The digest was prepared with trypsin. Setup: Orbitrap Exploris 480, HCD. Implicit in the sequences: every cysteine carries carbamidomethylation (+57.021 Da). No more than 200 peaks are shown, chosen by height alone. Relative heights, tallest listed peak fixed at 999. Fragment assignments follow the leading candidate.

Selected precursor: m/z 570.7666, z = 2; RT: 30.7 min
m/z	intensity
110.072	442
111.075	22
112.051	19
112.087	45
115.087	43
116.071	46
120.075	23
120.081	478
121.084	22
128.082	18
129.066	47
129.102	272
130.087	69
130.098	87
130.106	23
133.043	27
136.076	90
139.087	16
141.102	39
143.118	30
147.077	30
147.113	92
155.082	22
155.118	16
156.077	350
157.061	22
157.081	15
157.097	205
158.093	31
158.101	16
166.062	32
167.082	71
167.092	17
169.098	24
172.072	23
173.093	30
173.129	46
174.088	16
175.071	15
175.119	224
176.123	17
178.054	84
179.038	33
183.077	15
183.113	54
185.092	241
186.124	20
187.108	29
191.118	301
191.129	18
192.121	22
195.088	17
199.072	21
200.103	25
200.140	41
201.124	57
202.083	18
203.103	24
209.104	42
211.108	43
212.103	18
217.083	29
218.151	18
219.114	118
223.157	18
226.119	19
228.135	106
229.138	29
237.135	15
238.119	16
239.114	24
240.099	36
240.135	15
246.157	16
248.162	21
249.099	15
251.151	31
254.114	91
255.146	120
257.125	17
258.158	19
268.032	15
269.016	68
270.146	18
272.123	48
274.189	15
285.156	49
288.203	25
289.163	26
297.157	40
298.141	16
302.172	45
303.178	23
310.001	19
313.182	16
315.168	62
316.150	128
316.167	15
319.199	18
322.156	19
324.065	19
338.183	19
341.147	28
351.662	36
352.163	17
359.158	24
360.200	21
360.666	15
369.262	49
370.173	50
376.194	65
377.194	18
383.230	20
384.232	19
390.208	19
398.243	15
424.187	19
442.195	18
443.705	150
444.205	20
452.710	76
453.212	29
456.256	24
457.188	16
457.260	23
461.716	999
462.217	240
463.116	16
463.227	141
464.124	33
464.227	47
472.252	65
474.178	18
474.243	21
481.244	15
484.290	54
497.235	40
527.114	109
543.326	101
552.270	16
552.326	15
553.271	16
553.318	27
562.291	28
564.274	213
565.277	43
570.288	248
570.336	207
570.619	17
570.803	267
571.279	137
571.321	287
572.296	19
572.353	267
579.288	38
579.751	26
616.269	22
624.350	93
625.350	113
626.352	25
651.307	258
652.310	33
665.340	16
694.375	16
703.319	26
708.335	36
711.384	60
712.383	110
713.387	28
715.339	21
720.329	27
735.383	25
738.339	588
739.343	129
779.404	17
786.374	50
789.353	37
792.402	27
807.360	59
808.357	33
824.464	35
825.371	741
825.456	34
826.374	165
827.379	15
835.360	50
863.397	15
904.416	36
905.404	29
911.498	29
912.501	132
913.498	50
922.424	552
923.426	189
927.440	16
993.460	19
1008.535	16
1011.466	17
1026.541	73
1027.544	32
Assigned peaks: y10 2+ (461.716), y9 (825.371), y8 (738.339), y10 (922.424), immonium F (120.081), a2 (191.118), y7 (651.307), int. PS (185.092), y10 2+ M+1 (462.217), y1 (175.119), y6 (564.274), int. PS-CO (157.097), y10 M+1 (923.426), y9 M+1 (826.374), y5 (463.227), y8 M+1 (739.343), b2 (219.114), int. PSS-H2O (254.114), y10-H2O 2+ (452.710), int. PS-H2O (167.082), y4 (376.194), y9-H2O (807.360), int. PSS (272.123), y5 M+1 (464.227), immonium R-NH3 (112.087), y6 M+1 (565.277), y11 2+ (497.235), int. AP-CO (141.102), y10-H2O (904.416), y9-H2O M+1 (808.357), y7 M+1 (652.310), y1-NH3 (158.093), int. SS-CO (147.077), y10-H2O 2+ M+1 (453.212), y10-NH3 (905.404), y8-H2O (720.329), y3 (289.163), int. AP (169.098), int. PSSS (359.158), int. SS-H2O (157.061), a2 M+1 (192.121), immonium F M+1 (121.084), y11 (993.460), int. SGG (202.083), y4 M+1 (377.194), y1 M+1 (176.123), int. PS-CO M+1 (158.101), y9 M+2 (827.379), int. SS (175.071), b3 (316.167), y8-H2O 2+ (360.666)
Peptide matches: {"FAPSSSTSSGGR": "very high, 99%"}
Modifications: none; Precursor mass error: -1.8 ppm; Bonds covered: 10 of 11; Termini: one end was not made by the enzyme